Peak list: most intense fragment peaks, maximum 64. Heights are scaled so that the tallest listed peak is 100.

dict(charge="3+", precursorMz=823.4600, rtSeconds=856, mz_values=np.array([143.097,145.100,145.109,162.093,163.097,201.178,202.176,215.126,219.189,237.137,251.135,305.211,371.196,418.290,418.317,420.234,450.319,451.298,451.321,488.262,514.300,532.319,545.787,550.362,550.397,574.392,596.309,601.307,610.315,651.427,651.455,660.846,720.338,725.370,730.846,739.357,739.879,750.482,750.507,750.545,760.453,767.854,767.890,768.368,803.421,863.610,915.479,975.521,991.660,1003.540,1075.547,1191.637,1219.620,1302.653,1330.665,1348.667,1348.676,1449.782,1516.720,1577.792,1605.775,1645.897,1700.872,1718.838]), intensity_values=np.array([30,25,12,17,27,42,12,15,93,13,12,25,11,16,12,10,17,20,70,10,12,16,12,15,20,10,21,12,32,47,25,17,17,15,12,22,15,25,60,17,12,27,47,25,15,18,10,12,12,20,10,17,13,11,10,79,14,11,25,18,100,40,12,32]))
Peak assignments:
* 305.211 = intact tag
* 418.290 = b1
* 451.321 = y1
* 545.787 = b7²⁺
* 550.397 = y2
* 574.392 = b2
* 601.307 = b8-H2O²⁺
* 610.315 = b8²⁺
* 651.427 = y3
* 730.846 = b10-NH3²⁺
* 739.357 = b10²⁺
* 750.507 = y4
* 760.453 = b4
* 767.854 = b11²⁺
* 991.660 = y7
* 1003.540 = b6
* 1219.620 = b8
* 1330.665 = b9-H2O
* 1348.667 = b9
* 1516.720 = b11-H2O
* 1577.792 = y12-NH3
* 1605.775 = b12
* 1700.872 = b13-H2O
* 1718.838 = b13
Peptide call: [+304.2054]-LRGENESEEEGAIVTVK[+304.2054]
Match confidence: almost certain
Molecular formula: C91[13C]14H178N28[15N]2O37
Calculated mass: 2467.3380 Da
Precursor mass error: +8.2 ppm
Intensity explained: 47%
Bond coverage: 14 of 16
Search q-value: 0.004
Specificity: one end was not made by the enzyme
Order not fixed by the main ion series: G3-E4, N5-E6

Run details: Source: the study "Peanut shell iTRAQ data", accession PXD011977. The sample was taken from Arachis hypogaea. Conditions of this sample: run type: fraction series; material: shell; extract: high-pH reversed-phase peptide fraction; itraq channels: mixed treatment conditions. Protein digestion was performed with trypsin. What were the spectra measured on? TripleTOF 5600.